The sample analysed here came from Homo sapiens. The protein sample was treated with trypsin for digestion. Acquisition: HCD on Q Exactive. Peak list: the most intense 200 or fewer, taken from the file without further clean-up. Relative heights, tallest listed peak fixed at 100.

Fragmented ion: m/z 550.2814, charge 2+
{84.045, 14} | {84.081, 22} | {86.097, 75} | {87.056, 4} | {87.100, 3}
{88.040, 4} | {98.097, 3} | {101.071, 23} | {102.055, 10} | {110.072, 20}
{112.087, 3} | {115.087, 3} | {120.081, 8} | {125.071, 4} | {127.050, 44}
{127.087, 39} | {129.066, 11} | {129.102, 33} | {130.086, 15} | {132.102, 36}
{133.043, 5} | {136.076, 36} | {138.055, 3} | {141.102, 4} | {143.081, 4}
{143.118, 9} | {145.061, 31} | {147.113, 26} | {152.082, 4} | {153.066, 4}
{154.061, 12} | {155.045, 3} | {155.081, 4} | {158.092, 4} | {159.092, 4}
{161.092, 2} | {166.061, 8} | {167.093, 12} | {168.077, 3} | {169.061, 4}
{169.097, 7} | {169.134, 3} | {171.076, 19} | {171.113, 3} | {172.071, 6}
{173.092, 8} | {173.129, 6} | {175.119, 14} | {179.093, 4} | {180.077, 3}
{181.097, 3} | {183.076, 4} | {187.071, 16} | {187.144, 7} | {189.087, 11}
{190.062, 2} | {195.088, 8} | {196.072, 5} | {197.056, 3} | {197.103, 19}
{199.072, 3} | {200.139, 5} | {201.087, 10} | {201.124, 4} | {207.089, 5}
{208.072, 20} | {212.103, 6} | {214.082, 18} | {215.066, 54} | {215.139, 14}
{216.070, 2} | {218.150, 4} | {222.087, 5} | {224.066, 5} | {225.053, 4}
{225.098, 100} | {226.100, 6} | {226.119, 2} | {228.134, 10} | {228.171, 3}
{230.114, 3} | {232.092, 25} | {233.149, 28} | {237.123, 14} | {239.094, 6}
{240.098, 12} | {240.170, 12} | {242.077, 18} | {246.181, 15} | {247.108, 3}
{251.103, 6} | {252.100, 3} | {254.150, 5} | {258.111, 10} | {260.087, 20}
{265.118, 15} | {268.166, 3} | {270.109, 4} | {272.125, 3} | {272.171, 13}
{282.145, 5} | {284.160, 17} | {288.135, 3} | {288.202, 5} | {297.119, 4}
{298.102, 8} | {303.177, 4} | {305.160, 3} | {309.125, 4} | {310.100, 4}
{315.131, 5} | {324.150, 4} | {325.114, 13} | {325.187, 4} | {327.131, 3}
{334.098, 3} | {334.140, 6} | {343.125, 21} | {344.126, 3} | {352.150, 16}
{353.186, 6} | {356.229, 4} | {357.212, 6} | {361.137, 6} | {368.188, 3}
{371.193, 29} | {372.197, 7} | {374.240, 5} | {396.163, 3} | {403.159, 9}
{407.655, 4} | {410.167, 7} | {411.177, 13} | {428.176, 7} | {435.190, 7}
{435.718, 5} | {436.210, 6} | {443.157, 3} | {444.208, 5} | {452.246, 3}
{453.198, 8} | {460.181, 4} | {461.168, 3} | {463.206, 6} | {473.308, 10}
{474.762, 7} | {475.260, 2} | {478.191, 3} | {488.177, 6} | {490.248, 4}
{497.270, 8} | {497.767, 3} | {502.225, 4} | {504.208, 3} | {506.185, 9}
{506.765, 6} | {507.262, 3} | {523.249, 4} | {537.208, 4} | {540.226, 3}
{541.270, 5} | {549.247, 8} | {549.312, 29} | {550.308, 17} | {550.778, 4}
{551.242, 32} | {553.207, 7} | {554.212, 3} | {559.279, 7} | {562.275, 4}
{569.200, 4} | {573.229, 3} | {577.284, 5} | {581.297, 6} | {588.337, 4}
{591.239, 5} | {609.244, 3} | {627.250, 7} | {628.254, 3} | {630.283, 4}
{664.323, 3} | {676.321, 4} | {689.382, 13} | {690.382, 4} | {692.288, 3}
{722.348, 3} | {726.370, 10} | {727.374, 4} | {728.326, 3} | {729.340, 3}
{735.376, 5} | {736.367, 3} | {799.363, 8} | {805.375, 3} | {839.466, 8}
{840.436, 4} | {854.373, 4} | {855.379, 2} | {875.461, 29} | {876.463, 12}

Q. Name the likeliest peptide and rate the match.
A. SHWTDVQVK
Estimated confidence: 0.99
Not ruled out: none found

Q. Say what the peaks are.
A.
225.098 b2
129.102 y1-H2O
875.461 y7
147.113 y1
101.071 imm Q
84.081 imm K-NH3
110.072 imm H
197.103 a2
130.086 y1-NH3
246.181 y2
84.045 imm Q-NH3
689.382 y6
411.177 b3
876.463 y7 M+1
473.308 y4
403.159 WTD internal
627.250 b5
357.212 y3-NH3
506.765 y8 2+
226.100 b2 M+1
541.270 p-H2O 2+
444.208 TDVQ internal
374.240 y3
207.089 b2-H2O
588.337 y5
690.382 y6 M+1
159.092 imm W
356.229 y3-H2O
854.373 b7
88.040 imm D
507.262 y8 2+ M+1
609.244 b5-H2O
628.254 b5 M+1
228.171 y2-H2O
855.379 b7 M+1

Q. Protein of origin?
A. Palmitoleoyl-protein carboxylesterase NOTUM (NOTUM, Q6P988), residues 395 to 403.

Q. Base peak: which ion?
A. For m/z 225.098, the assignment is b2: the first 2 residues (SH), charge 1+.

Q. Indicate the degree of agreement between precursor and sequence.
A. That is an error of +2.2 ppm, since the calculated m/z is 550.2802.

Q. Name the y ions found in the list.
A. y1, y2, y3, y4, y5, y6, y7 and y8.